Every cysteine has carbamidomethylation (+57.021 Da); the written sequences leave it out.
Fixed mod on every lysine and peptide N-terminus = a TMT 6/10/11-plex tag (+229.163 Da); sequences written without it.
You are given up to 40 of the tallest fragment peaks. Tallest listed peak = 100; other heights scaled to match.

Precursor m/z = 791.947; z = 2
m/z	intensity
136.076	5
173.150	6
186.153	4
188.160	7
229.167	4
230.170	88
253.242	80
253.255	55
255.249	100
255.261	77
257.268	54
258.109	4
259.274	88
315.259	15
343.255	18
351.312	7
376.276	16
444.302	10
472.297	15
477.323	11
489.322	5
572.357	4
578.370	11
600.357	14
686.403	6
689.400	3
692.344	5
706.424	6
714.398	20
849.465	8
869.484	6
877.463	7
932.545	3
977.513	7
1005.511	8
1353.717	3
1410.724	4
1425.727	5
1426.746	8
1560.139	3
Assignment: LEQNYQTTK
Probability correct: 99%
Alternatives: none in contention
PTMs: only the fixed ones | Calculated monoisotopic mass: 1581.8768 Da | Intensity explained: 33% | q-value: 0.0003 | Source protein: ATP synthase mitochondrial F1 complex assembly factor 2 (MGAL_10B018801, A0A8B6DKB7) | Location: 228-236 | Protein's organism: Mytilus galloprovincialis | Order taken from the database: none
Marked peaks:
| m/z | ion |
|---|---|
| 376.276 | y1 |
| 477.323 | y2 |
| 578.370 | y3 |
| 706.424 | y4 |
| 343.255 | b1 |
| 472.297 | b2 |
| 600.357 | b3 |
| 714.398 | b4 |
| 877.463 | b5 |
| 1005.511 | b6 |
| 689.400 | y4-NH3 |
| 315.259 | a1 |
| 444.302 | a2 |
| 572.357 | a3 |
| 686.403 | a4 |
| 849.465 | a5 |
| 136.076 | imm. Y |
| 230.170 | whole tag |

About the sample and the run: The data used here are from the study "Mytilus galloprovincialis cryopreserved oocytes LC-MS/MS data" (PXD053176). The specimen is from Mytilus galloprovincialis. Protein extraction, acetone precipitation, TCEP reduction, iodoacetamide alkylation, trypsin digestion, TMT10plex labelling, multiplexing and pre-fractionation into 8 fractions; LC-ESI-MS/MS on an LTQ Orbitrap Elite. Sample details: material: oocytes; multiplexed conditions: seawater control, DMSO 1.5 M, ethylene glycol 1.5 M, each cryoprotectant with flash freezing or monitored slow freezing; fraction: 4. Proteins were cut into peptides with trypsin. Instrument: LTQ Orbitrap Elite.